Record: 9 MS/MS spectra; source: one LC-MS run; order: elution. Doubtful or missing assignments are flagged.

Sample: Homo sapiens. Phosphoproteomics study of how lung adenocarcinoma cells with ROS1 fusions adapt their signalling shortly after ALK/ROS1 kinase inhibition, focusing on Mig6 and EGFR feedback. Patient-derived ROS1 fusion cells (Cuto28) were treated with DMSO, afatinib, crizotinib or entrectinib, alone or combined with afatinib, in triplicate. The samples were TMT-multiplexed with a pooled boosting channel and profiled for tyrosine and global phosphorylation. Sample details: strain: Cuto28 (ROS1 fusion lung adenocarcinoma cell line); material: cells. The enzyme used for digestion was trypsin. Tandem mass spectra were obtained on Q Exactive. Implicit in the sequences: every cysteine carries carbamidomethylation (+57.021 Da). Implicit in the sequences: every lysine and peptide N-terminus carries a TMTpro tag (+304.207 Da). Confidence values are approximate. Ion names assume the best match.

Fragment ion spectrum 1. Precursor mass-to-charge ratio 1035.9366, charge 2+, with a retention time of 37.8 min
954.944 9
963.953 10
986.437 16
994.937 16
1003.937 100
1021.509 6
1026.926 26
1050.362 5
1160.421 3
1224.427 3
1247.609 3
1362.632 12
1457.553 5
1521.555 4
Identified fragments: y8 = 1050.362 | y10 = 1224.427 | y13 = 1521.555 | b8 = 1021.509 | b10 = 1247.609 | b11 = 1362.632 | y10-64 = 1160.421 | y13-64 = 1457.553 | precursor-64^2 = 1003.937 | precursor-18^2 = 1026.926
Leading candidate: ASSPAESSPEDSGY(ph)M(ox)R
Confidence: fairly confident
Formula: C75[13C]7H129N20[15N]2O36PS; Share of listed intensity explained: 77%; Species: Homo sapiens

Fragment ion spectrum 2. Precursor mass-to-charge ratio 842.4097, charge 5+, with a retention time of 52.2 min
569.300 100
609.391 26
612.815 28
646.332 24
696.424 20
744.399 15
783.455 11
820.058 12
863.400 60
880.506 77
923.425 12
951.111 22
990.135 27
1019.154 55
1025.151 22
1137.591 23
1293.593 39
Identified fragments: y3 = 609.391 | y4 = 696.424 | y5 = 783.455 | y6 = 880.506 | y8 = 1137.591 | y8^2 = 569.300 | y9^2 = 612.815 | b8^2 = 646.332 | b10^2 = 744.399 | b20^2 = 1293.593
Leading candidate: YRPENTPEPVSTSVSHY(ph)GAEPTTVSPCPSSSAK
Confidence: leaning
Runners-up: Y(ph)RPENTPEPVSTSVSHYGAEPTTVSPCPSSSAK, doubtful; YRPENTPEPVSTSVS(ph)HYGAEPTTVSPCPSSSAK, doubtful

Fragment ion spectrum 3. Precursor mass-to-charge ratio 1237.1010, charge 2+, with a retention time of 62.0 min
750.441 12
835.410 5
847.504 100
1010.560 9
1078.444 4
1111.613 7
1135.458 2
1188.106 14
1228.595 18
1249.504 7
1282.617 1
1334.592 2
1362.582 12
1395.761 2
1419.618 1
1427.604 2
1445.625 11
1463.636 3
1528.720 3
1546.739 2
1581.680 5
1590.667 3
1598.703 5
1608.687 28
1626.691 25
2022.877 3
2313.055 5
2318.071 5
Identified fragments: y4 = 750.441 | y5 = 847.504 | y6 = 1010.560 | y7 = 1111.613 | y10 = 1395.761 | b5 = 835.410 | b6 = 1078.444 | b7 = 1135.458 | b8 = 1249.504 | b9 = 1362.582 | b10 = 1463.636 | b11 = 1626.691 | b15 = 2022.877 | b10-18 = 1445.625 | b11-18 = 1608.687 | a9 = 1334.592 | a11 = 1598.703 | precursor-98^2 = 1188.106 | precursor-17^2 = 1228.595
Leading candidate: GQESEY(ph)GNITYPPAMK
Confidence: confident
Formula: C94[13C]14H168N21[15N]4O36PS; Share of listed intensity explained: 91%; Species: Homo sapiens

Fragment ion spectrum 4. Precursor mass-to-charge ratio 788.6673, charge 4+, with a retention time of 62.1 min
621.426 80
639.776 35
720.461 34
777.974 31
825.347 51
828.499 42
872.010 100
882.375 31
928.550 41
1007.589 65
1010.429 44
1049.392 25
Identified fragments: y3 = 621.426 | y7 = 1007.589 | y8^2 = 720.461 | y9^2 = 777.974 | y10^2 = 828.499 | y11^2 = 872.010 | y12^2 = 928.550 | b4 = 825.347 | b5 = 882.375 | b6 = 1010.429
Leading candidate: GY(ph)GYGQGAGTLSTDKGESLGIK
Confidence: leaning
Runners-up: GYGY(ph)GQGAGTLSTDKGESLGIK, doubtful
Species: Homo sapiens

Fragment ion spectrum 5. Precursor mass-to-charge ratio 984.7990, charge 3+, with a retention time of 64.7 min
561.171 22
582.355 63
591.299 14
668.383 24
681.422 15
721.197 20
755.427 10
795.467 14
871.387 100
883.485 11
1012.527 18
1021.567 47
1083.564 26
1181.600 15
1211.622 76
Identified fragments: y2 = 582.355 | y3 = 681.422 | y4 = 795.467 | y6 = 1021.567 | y7 = 1181.600 | y7^2 = 591.299 | y11^2 = 871.387 | b4 = 755.427 | b5 = 883.485 | b6 = 1012.527 | b7 = 1083.564 | b8 = 1211.622 | internal-PYGY(ph) = 561.171
Leading candidate: TVYSQEAQPYGY(ph)CPENVMK
Confidence: tentative
Runners-up: TVYSQEAQPY(ph)GYCPENVMK, tentative
Species: Homo sapiens

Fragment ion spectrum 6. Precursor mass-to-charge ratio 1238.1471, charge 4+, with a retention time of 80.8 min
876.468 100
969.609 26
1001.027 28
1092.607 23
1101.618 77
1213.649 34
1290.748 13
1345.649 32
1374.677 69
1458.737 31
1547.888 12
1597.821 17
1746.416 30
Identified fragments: y6 = 969.609 | y9 = 1290.748 | y12 = 1547.888 | y15^2 = 1001.027 | y21^2 = 1374.677 | y25^2 = 1746.416 | b6 = 876.468 | b10 = 1345.649 | b11 = 1458.737 | b15^2 = 1101.618 | b15-18^2 = 1092.607 | precursor-98^4 = 1213.649
Leading candidate: NAGDTLPQEDLPLTKPEMFENPLY(ph)GSLSSFPKPAPR
Confidence: tentative

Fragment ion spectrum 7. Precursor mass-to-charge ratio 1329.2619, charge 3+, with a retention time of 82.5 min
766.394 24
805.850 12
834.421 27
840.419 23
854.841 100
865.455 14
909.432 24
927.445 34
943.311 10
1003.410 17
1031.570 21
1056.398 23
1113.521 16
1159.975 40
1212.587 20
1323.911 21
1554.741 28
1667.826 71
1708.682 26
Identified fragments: y7 = 865.455 | y13 = 1708.682 | y13^2 = 854.841 | y16^2 = 1003.410 | y19^2 = 1159.975 | b6 = 927.445 | b7 = 1113.521 | b8 = 1212.587 | b11 = 1554.741 | b12 = 1667.826 | b6-18 = 909.432
Leading candidate: TSSEMSWVDLNIPDTPEAPPCY(ph)MDVIPEDHR
Confidence: fairly confident
Formula: C163[13C]7H259N40[15N]2O60PS3; Share of listed intensity explained: 71%; Species: Homo sapiens

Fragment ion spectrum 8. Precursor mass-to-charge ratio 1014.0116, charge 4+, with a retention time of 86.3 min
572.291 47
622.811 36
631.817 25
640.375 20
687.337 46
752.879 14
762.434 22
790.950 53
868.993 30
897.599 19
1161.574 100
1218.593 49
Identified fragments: y9^2 = 640.375 | y11^2 = 762.434 | y12^2 = 790.950 | y14^2 = 868.993 | y19^2 = 1218.593 | b9 = 1161.574
Leading candidate: APPCSGSSITEIINPNY(ph)MGVGPFGPPMPLHVK
Confidence: tentative

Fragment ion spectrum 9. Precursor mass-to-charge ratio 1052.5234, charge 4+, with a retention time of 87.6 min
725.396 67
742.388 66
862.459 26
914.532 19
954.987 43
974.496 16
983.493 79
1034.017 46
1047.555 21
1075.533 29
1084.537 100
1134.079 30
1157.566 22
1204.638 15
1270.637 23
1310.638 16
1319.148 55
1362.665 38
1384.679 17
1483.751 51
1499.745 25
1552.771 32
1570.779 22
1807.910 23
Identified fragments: y7 = 725.396 | y8 = 862.459 | y12 = 1204.638 | y17 = 1807.910 | y18^2 = 954.987 | y19^2 = 983.493 | y20^2 = 1034.017 | y21^2 = 1084.537 | y22^2 = 1134.079 | y26^2 = 1319.148 | y27^2 = 1362.665 | b6 = 914.532 | b7 = 1157.566 | b8 = 1270.637 | b9 = 1384.679 | b10 = 1483.751 | b11 = 1570.779 | y19-18^2 = 974.496 | y21-18^2 = 1075.533 | y26-17^2 = 1310.638 | b11-18 = 1552.771
Leading candidate: LLPNGDY(ph)LNVSPSDAVTTGTPPDFFSAALHPGGEPLR
Confidence: fairly confident
Formula: C180[13C]7H286N45[15N]2O61P; Share of listed intensity explained: 87%; Species: Homo sapiens